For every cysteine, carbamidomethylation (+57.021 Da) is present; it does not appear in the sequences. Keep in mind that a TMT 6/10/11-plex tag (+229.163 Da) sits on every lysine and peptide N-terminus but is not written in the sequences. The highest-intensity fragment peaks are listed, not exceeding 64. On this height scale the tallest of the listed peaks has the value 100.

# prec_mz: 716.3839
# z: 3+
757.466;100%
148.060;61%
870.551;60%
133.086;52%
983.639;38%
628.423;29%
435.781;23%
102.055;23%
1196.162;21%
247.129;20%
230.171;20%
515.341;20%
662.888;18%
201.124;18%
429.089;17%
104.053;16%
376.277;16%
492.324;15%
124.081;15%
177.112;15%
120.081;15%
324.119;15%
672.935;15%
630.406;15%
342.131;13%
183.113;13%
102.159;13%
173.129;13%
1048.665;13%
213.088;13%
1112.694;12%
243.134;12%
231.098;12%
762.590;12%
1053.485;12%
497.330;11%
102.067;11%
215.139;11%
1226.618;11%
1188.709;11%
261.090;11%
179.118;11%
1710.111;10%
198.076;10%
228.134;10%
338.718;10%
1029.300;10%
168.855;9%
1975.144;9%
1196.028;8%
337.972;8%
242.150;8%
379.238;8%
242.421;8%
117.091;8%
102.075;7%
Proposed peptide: ALTLELLEETVQAMEVE (prob. 99%)
PTMs: only the fixed ones; Theoretical neutral mass: 2146.1282 Da; Error: +0.8 ppm; Bond coverage: 7 of 16; Protein: Proteasome subunit beta type-10 (Psmb10, Q4KM35); Precursor neutral mass: 2146.130 Da
Assignments:
148.060  y1
247.129  y2
515.341  b3
628.423  b4
757.466  b5
870.551  b6
983.639  b7
497.330  b3-H2O
102.055  imm(E)
104.053  imm(M)
230.171  cleaved tag

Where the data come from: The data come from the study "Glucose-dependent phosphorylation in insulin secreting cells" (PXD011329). Source species: Rattus norvegicus. Sample details: strain: INS-1E; material: cell lysate; medium: Krebs-Ringer bicarbonate HEPES buffer; multiplexed conditions: high glucose 16.7 mM and low glucose 2.5 mM at 5, 30 and 60 min. The enzyme used for digestion was trypsin. These spectra were measured on LTQ Orbitrap Elite.